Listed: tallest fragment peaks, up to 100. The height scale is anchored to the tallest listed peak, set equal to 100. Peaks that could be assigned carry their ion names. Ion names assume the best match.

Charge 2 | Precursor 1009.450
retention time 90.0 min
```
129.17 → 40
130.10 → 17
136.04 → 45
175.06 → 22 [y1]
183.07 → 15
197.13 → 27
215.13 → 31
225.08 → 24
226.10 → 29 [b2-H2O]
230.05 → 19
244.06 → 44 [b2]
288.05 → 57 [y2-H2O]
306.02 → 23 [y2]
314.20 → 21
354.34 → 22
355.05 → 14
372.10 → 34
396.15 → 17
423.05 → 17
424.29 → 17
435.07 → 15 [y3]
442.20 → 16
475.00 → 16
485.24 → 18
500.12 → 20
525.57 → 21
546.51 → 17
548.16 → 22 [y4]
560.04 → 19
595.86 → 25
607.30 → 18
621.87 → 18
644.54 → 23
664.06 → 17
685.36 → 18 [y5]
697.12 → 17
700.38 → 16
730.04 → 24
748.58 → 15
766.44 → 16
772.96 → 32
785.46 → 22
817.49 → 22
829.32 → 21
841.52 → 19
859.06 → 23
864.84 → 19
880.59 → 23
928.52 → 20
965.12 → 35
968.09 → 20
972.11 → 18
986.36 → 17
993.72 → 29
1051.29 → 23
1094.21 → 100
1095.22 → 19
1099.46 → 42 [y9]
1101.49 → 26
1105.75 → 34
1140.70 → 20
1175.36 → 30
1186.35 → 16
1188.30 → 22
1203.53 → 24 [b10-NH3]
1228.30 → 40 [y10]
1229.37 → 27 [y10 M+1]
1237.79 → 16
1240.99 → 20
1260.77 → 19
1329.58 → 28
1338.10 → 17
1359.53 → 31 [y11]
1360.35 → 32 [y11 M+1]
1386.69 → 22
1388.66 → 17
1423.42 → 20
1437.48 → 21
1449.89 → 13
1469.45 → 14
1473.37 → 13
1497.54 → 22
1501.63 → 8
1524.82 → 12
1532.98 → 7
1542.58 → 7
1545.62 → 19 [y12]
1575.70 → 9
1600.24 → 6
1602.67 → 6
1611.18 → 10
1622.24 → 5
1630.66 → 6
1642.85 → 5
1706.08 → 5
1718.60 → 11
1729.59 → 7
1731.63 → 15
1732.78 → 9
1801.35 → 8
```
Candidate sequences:
#1 GWTQWMEGDELHLEMR (good, 90%)
Calculated monoisotopic mass: 2016.8822 Da; Cleavages seen: 10 of 15; Observed mass: 2016.885 Da; Residues whose order the peaks leave open: G1-W2, T3-Q4, G8-L11

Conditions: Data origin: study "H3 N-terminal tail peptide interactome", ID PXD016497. Species sampled: Xenopus laevis. Experimental condition: material: egg extract; extract: biotinylated H3.3 N-terminal tail peptide pull-down, streptavidin beads. The digestion used trypsin. Mass spectrometer: Orbitrap Fusion. Fragmentation method: HCD. Fragment m/z values are accurate only to about 0.5.